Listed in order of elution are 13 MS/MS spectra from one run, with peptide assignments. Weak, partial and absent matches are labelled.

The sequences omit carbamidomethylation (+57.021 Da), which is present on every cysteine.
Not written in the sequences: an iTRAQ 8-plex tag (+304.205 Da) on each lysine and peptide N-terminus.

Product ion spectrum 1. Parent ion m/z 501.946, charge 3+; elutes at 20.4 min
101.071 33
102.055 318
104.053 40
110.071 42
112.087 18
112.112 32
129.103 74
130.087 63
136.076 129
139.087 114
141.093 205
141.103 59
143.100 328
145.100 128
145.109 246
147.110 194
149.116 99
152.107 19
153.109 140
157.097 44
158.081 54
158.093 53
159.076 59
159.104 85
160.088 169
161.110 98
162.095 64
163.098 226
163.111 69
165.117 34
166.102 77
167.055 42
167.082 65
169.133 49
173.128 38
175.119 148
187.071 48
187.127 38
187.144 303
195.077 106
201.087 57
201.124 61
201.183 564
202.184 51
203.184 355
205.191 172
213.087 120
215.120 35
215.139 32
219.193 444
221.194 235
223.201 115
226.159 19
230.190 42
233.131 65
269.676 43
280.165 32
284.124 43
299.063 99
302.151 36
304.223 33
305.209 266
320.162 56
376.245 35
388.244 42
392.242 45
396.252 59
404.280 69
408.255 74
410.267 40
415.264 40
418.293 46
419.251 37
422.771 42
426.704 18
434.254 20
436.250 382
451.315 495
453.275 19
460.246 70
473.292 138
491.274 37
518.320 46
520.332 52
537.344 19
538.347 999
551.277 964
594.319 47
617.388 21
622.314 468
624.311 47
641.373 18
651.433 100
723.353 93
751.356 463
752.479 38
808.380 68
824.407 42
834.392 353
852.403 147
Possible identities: {"MDAETISK at M+1": "almost certain, 99%"}
PTMs: only the fixed ones; Monoisotopic mass: 1501.8272 Da; Cleavages seen: 7 of 7; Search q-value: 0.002
Ion assignments:
m/z 451.315: y1
m/z 226.159: y1(2+)
m/z 538.347: y2
m/z 269.676: y2(2+)
m/z 651.433: y3
m/z 752.479: y4
m/z 436.250: b1
m/z 551.277: b2
m/z 622.314: b3
m/z 751.356: b4
m/z 852.403: b5
m/z 520.332: y2-18
m/z 834.392: b5-18
m/z 408.255: a1
m/z 594.319: a3
m/z 824.407: a5
m/z 102.055: imm(E)
m/z 104.053: imm(M)
m/z 305.209: tag ion

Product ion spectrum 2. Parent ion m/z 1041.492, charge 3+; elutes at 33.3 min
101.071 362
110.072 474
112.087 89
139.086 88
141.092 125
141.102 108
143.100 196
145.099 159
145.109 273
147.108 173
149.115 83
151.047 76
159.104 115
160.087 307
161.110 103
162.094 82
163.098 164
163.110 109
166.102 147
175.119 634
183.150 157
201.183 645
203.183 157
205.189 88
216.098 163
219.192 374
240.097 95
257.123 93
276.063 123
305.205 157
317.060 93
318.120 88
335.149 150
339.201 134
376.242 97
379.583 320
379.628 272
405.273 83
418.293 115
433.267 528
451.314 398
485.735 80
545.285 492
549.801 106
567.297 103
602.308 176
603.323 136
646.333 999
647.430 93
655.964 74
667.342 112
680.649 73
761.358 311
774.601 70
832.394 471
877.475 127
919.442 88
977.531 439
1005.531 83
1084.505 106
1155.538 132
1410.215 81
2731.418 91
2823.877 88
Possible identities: {"QM[Oxidation]SPLQQSQVMCDLANHADTPICR at M+2": "about even, 55%", "QM[Oxidation]SPLQQSQVMCDLAN[Deamidated]HADTPICR at M+1": "less likely, 35%"}
The extra dalton could be deamidation or an isotope peak.
Ion assignments, assuming the first:
m/z 175.119: y1
m/z 335.149: y2
m/z 545.285: y4
m/z 646.333: y5
m/z 761.358: y6
m/z 832.394: y7
m/z 433.267: b1
m/z 667.342: b3
m/z 877.475: b5
m/z 1005.531: b6
m/z 318.120: y2-17
m/z 405.273: a1
m/z 977.531: a6
m/z 339.201: int(PLQ)
m/z 101.071: imm(Q)
m/z 110.072: imm(H)
m/z 112.087: imm(R-17)

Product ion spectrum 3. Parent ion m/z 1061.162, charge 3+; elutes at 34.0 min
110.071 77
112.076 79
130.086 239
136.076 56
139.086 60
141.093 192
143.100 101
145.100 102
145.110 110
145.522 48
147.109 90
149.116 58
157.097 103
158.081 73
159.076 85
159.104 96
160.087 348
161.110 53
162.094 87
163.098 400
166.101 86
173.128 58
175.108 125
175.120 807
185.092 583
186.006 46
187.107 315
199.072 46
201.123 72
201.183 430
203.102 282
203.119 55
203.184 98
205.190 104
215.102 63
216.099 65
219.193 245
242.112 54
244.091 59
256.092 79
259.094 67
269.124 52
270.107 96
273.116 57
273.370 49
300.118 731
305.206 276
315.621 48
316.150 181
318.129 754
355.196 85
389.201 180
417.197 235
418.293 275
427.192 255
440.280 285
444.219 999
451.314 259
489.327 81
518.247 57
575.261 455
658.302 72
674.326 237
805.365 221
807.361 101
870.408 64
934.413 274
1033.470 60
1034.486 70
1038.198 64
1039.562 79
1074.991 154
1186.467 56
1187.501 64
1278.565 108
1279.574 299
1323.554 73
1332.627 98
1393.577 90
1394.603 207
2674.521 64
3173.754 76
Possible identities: {"TTDVTGTIQDYTADDGSTVEMVMPGDR at M+2": "highly likely, 90%"}
PTMs: only the fixed ones; Monoisotopic mass: 3178.4589 Da; Cleavages seen: 9 of 26; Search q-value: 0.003
Ion assignments:
m/z 175.120: y1
m/z 444.219: y4
m/z 575.261: y5
m/z 674.326: y6
m/z 805.365: y7
m/z 934.413: y8
m/z 1033.470: y9
m/z 1278.565: y12
m/z 1279.574: y24(2+)
m/z 273.116: y2-17
m/z 427.192: y4-17
m/z 270.107: int(PGD)
m/z 316.150: int(TDV)
m/z 417.197: int(TDVT)
m/z 136.076: imm(Y)

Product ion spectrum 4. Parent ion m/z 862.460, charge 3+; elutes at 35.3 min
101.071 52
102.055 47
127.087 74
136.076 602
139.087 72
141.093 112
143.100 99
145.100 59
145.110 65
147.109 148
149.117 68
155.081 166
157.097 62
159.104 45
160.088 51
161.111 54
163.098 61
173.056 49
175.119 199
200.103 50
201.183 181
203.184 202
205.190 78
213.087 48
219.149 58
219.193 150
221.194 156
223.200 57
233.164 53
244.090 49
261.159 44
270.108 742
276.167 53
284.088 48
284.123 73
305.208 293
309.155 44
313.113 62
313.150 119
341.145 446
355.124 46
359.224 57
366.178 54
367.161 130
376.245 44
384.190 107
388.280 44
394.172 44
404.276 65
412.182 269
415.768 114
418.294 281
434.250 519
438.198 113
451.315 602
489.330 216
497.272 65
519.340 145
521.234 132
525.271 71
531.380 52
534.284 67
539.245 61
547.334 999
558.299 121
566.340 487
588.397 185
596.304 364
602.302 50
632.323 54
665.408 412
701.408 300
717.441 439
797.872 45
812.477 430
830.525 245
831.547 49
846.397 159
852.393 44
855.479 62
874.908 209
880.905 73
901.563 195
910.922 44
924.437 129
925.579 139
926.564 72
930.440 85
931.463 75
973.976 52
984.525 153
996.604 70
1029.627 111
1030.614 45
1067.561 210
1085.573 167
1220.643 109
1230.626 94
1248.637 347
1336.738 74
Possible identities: {"ELPGPGETYPGDAALFVN[Deamidated]K at M+1": "more likely than not, 80%"}
Ion assignments:
m/z 451.315: y1
m/z 566.340: y2
m/z 665.408: y3
m/z 812.477: y4
m/z 996.604: y6
m/z 1336.738: y10
m/z 434.250: b1
m/z 547.334: b2
m/z 701.408: b4
m/z 855.479: b6
m/z 984.525: b7
m/z 1085.573: b8
m/z 1248.637: b9
m/z 1067.561: b8-18
m/z 1230.626: b9-18
m/z 519.340: a2
m/z 1220.643: a9
m/z 244.090: int(GDA)
m/z 270.108: int(PGD)
m/z 284.123: int(PGE)
m/z 309.155: int(PGPG)
m/z 341.145: int(GPGE)
m/z 412.182: int(PGDAA)
m/z 438.198: int(PGPGE)
m/z 539.245: int(PGPGET)
m/z 102.055: imm(E)
m/z 136.076: imm(Y)
m/z 305.208: tag ion

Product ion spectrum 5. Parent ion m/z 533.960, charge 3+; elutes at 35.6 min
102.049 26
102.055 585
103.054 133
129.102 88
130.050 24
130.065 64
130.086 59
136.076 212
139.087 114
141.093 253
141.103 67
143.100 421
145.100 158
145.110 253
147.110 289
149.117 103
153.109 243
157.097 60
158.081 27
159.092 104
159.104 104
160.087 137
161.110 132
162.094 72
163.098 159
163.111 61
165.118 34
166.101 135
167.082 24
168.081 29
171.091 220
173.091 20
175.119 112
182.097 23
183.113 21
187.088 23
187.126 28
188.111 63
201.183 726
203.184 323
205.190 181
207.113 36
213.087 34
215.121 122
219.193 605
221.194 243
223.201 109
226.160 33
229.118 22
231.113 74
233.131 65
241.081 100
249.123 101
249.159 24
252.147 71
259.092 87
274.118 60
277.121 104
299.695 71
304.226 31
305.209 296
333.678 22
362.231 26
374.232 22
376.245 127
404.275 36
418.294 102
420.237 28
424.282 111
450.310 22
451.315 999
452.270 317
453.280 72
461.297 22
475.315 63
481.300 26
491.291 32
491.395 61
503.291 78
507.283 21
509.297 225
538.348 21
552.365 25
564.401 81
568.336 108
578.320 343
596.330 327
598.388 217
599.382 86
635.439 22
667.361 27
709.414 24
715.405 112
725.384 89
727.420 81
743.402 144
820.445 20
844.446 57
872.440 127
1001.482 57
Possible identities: {"FGSFEEFK at M+1": "almost certain, 99%"}
PTMs: only the fixed ones; Monoisotopic mass: 1597.8602 Da; Cleavages seen: 6 of 7; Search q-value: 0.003
Ion assignments:
m/z 451.315: y1
m/z 226.160: y1(2+)
m/z 598.388: y2
m/z 299.695: y2(2+)
m/z 727.420: y3
m/z 509.297: b2
m/z 596.330: b3
m/z 743.402: b4
m/z 872.440: b5
m/z 1001.482: b6
m/z 709.414: y3-18
m/z 491.291: b2-18
m/z 578.320: b3-18
m/z 725.384: b4-18
m/z 424.282: a1
m/z 481.300: a2
m/z 568.336: a3
m/z 715.405: a4
m/z 844.446: a5
m/z 102.055: imm(E)
m/z 305.209: tag ion

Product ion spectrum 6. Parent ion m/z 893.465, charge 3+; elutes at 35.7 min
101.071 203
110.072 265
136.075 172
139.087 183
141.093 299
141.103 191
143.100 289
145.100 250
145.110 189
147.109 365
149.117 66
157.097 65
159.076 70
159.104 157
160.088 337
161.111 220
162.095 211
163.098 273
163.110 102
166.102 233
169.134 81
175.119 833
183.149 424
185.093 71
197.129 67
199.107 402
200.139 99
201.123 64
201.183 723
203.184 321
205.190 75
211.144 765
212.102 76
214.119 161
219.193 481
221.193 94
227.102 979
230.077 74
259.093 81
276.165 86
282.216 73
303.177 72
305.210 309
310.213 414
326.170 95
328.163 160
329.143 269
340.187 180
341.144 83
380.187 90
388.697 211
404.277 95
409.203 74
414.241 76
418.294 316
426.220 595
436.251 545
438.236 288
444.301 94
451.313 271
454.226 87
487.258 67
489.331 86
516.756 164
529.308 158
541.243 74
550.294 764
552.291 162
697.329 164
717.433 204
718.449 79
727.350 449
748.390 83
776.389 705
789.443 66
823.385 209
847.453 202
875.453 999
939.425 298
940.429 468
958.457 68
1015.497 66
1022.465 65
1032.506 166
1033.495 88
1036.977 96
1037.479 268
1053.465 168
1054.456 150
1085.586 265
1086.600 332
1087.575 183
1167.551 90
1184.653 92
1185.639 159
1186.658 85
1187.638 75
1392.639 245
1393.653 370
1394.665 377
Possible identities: {"MNPEVPLVVPEINPDSVDNHR at M+3": "almost certain, 98%"}
PTMs: only the fixed ones; Monoisotopic mass: 2674.3692 Da; Cleavages seen: 13 of 20; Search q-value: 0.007
Ion assignments:
m/z 175.119: y1
m/z 426.220: y3
m/z 541.243: y4
m/z 727.350: y6
m/z 939.425: y8
m/z 1053.465: y9
m/z 1392.639: y12
m/z 436.251: b1
m/z 550.294: b2
m/z 776.389: b4
m/z 875.453: b5
m/z 1085.586: b7
m/z 1184.653: b8
m/z 748.390: a4
m/z 310.213: int(VPL)
m/z 326.170: int(PEV)
m/z 329.143: int(VDN)
m/z 340.187: int(PEI)
m/z 341.144: int(NPE)
m/z 454.226: int(PEIN)
m/z 110.072: imm(H)
m/z 305.210: tag ion
m/z 940.429: y8+i
m/z 1393.653: y12+i
m/z 1394.665: y12+2i

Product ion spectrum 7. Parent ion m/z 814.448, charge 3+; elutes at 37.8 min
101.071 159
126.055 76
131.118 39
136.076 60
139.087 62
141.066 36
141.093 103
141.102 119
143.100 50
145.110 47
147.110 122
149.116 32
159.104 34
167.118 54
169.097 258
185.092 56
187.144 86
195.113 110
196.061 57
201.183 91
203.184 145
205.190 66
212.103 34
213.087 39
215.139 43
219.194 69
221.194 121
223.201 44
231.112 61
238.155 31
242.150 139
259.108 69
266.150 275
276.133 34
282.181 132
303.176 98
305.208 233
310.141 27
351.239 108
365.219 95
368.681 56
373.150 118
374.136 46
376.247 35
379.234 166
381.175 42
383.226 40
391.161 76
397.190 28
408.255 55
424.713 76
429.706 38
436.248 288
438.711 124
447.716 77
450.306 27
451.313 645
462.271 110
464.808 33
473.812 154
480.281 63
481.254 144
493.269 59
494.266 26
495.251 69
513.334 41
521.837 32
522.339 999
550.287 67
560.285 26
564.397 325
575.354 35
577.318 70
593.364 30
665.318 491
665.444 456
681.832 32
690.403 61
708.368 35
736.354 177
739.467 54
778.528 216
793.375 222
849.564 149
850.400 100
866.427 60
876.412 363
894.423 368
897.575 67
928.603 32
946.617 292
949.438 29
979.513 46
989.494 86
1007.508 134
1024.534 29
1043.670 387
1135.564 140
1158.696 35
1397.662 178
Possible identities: {"MGGDAGTLQFDPPALTIK at M+1": "almost certain, 99%"}
PTMs: only the fixed ones; Monoisotopic mass: 2439.3293 Da; Cleavages seen: 17 of 17; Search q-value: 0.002
Ion assignments:
m/z 451.313: y1
m/z 564.397: y2
m/z 665.444: y3
m/z 778.528: y4
m/z 849.564: y5
m/z 946.617: y6
m/z 473.812: y6(2+)
m/z 1043.670: y7
m/z 522.339: y7(2+)
m/z 1158.696: y8
m/z 436.248: b1
m/z 493.269: b2
m/z 550.287: b3
m/z 665.318: b4
m/z 736.354: b5
m/z 793.375: b6
m/z 894.423: b7
m/z 1007.508: b8
m/z 1135.564: b9
m/z 1397.662: b11
m/z 928.603: y6-18
m/z 464.808: y6-18(2+)
m/z 513.334: y7-18(2+)
m/z 876.412: b7-18
m/z 989.494: b8-18
m/z 408.255: a1
m/z 866.427: a7
m/z 979.513: a8
m/z 141.102: int(PA-28)
m/z 167.118: int(PP-28)
m/z 169.097: int(PA)
m/z 185.092: int(DP-28)
m/z 187.144: int(TL-28)
m/z 195.113: int(PP)
m/z 213.087: int(DP)
m/z 215.139: int(TL)
m/z 242.150: int(LQ)
m/z 266.150: int(PPA)
m/z 276.133: int(QF)
m/z 282.181: int(PAL)
m/z 379.234: int(PPAL)
m/z 381.175: int(DPPA)
m/z 383.226: int(PALT)
m/z 391.161: int(QFD)
m/z 480.281: int(PPALT)
m/z 593.364: int(PPALTI)
m/z 101.071: imm(Q)
m/z 305.208: tag ion

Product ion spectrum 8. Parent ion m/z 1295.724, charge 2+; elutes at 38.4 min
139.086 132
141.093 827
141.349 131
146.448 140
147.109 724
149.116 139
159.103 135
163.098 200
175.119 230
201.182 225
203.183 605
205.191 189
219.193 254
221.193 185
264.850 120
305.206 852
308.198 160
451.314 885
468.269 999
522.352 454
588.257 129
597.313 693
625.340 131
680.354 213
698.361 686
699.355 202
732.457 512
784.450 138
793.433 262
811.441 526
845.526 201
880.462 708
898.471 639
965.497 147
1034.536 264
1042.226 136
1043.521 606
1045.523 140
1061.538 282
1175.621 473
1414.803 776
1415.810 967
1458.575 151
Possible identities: {"YETLSYLPPLTDQQIAK at M+2": "almost certain, 98%"}
PTMs: only the fixed ones; Monoisotopic mass: 2587.4359 Da; Cleavages seen: 9 of 16; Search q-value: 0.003
Ion assignments:
m/z 451.314: y1
m/z 522.352: y2
m/z 1414.803: y10
m/z 468.269: b1
m/z 597.313: b2
m/z 698.361: b3
m/z 811.441: b4
m/z 898.471: b5
m/z 1061.538: b6
m/z 680.354: b3-18
m/z 793.433: b4-18
m/z 880.462: b5-18
m/z 1043.521: b6-18
m/z 1415.810: y10+i

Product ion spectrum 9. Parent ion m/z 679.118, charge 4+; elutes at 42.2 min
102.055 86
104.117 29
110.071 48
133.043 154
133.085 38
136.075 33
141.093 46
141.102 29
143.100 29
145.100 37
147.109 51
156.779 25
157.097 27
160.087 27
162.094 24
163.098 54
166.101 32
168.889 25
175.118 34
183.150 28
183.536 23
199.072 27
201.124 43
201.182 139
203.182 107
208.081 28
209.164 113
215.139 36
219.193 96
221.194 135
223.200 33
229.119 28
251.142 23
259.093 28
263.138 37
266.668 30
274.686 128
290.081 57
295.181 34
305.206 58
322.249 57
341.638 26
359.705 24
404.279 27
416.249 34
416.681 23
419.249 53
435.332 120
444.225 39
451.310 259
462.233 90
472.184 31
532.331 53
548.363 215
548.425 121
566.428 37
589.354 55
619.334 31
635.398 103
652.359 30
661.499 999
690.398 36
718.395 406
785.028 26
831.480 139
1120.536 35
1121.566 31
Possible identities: {"NIGEICELAGCDLLTISPK at M+2": "highly likely, 90%"}
PTMs: only the fixed ones; Monoisotopic mass: 2710.4495 Da; Cleavages seen: 9 of 18; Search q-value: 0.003
Ion assignments:
m/z 451.310: y1
m/z 548.363: y2
m/z 274.686: y2(2+)
m/z 635.398: y3
m/z 419.249: b1
m/z 532.331: b2
m/z 589.354: b3
m/z 718.395: b4
m/z 831.480: b5
m/z 1120.536: b7
m/z 690.398: a4
m/z 102.055: imm(E)
m/z 133.043: imm(C(cam))
m/z 305.206: tag ion

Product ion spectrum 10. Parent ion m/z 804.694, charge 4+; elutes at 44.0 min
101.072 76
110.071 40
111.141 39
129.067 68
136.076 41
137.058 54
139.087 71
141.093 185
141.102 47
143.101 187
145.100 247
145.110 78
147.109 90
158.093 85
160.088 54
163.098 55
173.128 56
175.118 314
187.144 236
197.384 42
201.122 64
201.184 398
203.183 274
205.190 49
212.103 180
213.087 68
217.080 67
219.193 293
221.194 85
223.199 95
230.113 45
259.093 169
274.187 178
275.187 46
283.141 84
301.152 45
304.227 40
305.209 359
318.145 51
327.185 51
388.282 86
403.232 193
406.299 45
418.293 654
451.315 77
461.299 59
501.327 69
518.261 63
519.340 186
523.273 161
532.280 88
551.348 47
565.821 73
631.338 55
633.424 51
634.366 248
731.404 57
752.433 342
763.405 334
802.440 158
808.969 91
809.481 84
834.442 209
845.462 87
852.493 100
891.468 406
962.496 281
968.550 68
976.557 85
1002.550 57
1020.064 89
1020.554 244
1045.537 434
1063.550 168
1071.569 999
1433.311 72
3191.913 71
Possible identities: {"ITN[Deamidated]EAGATISTFSLKPETILDEVR at M+1": "highly likely, 90%"}
PTMs: deamidation on N3; Monoisotopic mass: 3213.7594 Da; Cleavages seen: 20 of 23
Ion assignments:
m/z 175.118: y1
m/z 274.187: y2
m/z 403.232: y3
m/z 518.261: y4
m/z 631.338: y5
m/z 845.462: y7
m/z 1071.569: y9
m/z 752.433: y10(2+)
m/z 808.969: y11(2+)
m/z 852.493: y12(2+)
m/z 976.557: y14(2+)
m/z 1020.064: y15(2+)
m/z 418.293: b1
m/z 519.340: b2
m/z 634.366: b3
m/z 763.405: b4
m/z 834.442: b5
m/z 891.468: b6
m/z 962.496: b7
m/z 1063.550: b8
m/z 158.093: y1-17
m/z 501.327: b2-18
m/z 1045.537: b8-18
m/z 101.072: int(AG-28)
m/z 129.067: int(AG)
m/z 173.128: int(IS-28)
m/z 201.122: int(IS)
m/z 212.103: int(GAT-18)
m/z 217.080: int(TN[Deamidated])
m/z 230.113: int(GAT)
m/z 633.424: int(SLK)
m/z 305.209: tag ion

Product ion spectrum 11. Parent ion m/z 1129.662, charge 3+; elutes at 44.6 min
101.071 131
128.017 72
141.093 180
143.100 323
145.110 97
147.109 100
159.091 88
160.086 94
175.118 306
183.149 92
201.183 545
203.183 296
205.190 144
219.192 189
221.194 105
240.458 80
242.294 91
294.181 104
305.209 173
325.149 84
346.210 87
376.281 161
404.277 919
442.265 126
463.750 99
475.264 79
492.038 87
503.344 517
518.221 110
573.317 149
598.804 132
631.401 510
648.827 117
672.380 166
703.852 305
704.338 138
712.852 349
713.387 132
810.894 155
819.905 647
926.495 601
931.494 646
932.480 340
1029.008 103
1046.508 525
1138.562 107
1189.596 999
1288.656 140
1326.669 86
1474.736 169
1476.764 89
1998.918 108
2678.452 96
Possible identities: {"VVQPLTLNQAIELALKN[Deamidated]NQTLQTAR at M+1": "more likely than not, 65%", "VVQPLTLNQAIELALKNNQTLQTAR at M+2": "less likely, 10%"}
The extra dalton could be deamidation or an isotope peak.
Ion assignments, assuming the first:
m/z 175.118: y1
m/z 475.264: y4
m/z 931.494: y8
m/z 1046.508: y9
m/z 404.277: b1
m/z 503.344: b2
m/z 631.401: b3
m/z 672.380: y6-17
m/z 376.281: a1
m/z 442.265: int(LTLN)
m/z 101.071: imm(Q)
m/z 305.209: tag ion

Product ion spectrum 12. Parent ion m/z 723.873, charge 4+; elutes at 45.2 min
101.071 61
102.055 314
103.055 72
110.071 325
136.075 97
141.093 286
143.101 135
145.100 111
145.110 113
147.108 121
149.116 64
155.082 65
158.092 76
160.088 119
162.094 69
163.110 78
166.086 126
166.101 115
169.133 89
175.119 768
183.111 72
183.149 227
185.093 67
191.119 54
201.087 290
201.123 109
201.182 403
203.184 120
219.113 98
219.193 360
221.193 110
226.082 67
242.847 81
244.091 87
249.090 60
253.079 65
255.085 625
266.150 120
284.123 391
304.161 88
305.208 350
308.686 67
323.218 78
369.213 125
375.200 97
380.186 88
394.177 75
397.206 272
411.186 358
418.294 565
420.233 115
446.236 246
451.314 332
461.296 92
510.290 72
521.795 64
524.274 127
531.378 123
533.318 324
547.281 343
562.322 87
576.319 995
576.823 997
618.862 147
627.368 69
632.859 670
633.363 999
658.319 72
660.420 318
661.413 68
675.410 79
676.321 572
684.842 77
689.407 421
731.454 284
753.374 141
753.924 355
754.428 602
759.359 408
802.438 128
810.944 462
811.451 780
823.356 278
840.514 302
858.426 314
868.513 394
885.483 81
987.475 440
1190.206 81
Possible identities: {"ILEAHPGEILENFAEVM[Oxidation]ETAAER at M+3": "almost certain, 99%"}
PTMs: oxidation on M17; Monoisotopic mass: 2888.4533 Da; Cleavages seen: 17 of 22; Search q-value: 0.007
Ion assignments:
m/z 175.119: y1
m/z 304.161: y2
m/z 375.200: y3
m/z 446.236: y4
m/z 547.281: y5
m/z 676.321: y6
m/z 823.356: y7
m/z 418.294: b1
m/z 531.378: b2
m/z 660.420: b3
m/z 731.454: b4
m/z 868.513: b5
m/z 576.319: b8(2+)
m/z 632.859: b9(2+)
m/z 689.407: b10(2+)
m/z 753.924: b11(2+)
m/z 810.944: b12(2+)
m/z 158.092: y1-17
m/z 658.319: y6-18
m/z 759.359: y7-64
m/z 858.426: y8-64
m/z 987.475: y9-64
m/z 802.438: b12-17(2+)
m/z 284.123: int(PGE)
m/z 397.206: int(PGEI)
m/z 510.290: int(PGEIL)
m/z 102.055: imm(E)
m/z 110.071: imm(H)
m/z 305.208: tag ion
m/z 576.823: b8(2+)+i
m/z 633.363: b9(2+)+i
m/z 754.428: b11(2+)+i
m/z 811.451: b12(2+)+i

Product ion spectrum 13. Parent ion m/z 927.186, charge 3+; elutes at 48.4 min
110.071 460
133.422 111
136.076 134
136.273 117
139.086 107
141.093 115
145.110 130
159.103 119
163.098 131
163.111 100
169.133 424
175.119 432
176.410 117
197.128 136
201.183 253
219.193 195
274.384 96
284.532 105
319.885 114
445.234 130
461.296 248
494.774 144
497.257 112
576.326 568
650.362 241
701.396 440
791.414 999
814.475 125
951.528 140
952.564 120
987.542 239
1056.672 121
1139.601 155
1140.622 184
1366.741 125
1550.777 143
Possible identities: {"GVDSQPVLQAINITSHLGAGILDR at M+1": "highly likely, 90%"}
PTMs: only the fixed ones; Monoisotopic mass: 2777.5342 Da; Cleavages seen: 10 of 23; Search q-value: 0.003
Ion assignments:
m/z 175.119: y1
m/z 701.396: y7
m/z 814.475: y8
m/z 951.528: y9
m/z 1139.601: y11
m/z 1366.741: y13
m/z 461.296: b2
m/z 576.326: b3
m/z 791.414: b5
m/z 987.542: b7
m/z 169.133: int(PV-28)
m/z 197.128: int(PV)
m/z 110.071: imm(H)

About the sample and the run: The biological source of the sample is Microcystis aeruginosa. Cells ground in liquid nitrogen, TCA/acetone precipitation, SDT lysis, FASP trypsin digestion, 8-plex iTRAQ labelling, pooled, SCX fractionation into 15 fractions, C18 nanoLC-MS/MS (60 min) on Q Exactive, positive mode, top-10 HCD. Sample details: strain: FACHB-905; material: cells; medium: BG-11 with varied phosphorus; time: 7 days; mixed conditions: phosphorus 5.4 mg/L (2 replicates), 0.054 mg/L (3 replicates), 0 mg/L (3 replicates); fraction: SCX fraction 8. The protease here was trypsin. Instrument: Q Exactive HF; fragmentation: HCD.